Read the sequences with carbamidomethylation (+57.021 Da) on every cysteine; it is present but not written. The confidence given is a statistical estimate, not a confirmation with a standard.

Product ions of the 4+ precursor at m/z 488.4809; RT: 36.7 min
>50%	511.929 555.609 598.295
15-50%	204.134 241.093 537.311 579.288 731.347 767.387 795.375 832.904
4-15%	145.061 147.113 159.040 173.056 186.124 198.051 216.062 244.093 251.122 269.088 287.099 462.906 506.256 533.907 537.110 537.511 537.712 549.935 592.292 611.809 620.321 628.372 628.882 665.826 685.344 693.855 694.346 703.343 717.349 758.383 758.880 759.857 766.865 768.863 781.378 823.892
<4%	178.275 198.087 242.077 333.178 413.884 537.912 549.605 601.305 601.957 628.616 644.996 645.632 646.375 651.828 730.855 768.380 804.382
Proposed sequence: [+43.0058]-DGAMFFHWRRAAEEGK, 0.80
Matched peaks: 147.113 [y1], 159.040 [b1], 186.124 [y2-H2O], 198.051 [b2-H2O], 204.134 [y2], 216.062 [b2], 269.088 [b3-H2O], 287.099 [b3], 333.178 [y3], 413.884 [y10³⁺], 462.906 [y11³⁺], 511.929 [y12³⁺], 555.609 [y13³⁺], 579.288 [y14³⁺], 598.295 [y15³⁺], 611.809 [y10-NH3²⁺], 620.321 [y10²⁺], 685.344 [y11-NH3²⁺], 693.855 [y11²⁺], 758.383 [y12-H2O²⁺], 758.880 [y12-NH3²⁺], 767.387 [y12²⁺], 832.904 [y13²⁺]

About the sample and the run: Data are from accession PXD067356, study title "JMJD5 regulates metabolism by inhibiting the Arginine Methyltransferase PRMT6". Organisms in this study: Homo sapiens and Mus musculus. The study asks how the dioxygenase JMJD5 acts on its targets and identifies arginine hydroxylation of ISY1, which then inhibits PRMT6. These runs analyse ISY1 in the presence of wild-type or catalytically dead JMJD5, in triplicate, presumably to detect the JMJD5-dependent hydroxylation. Proteolysis was carried out with trypsin. The measurements used Orbitrap Fusion Lumos as the mass spectrometer and HCD for fragmentation.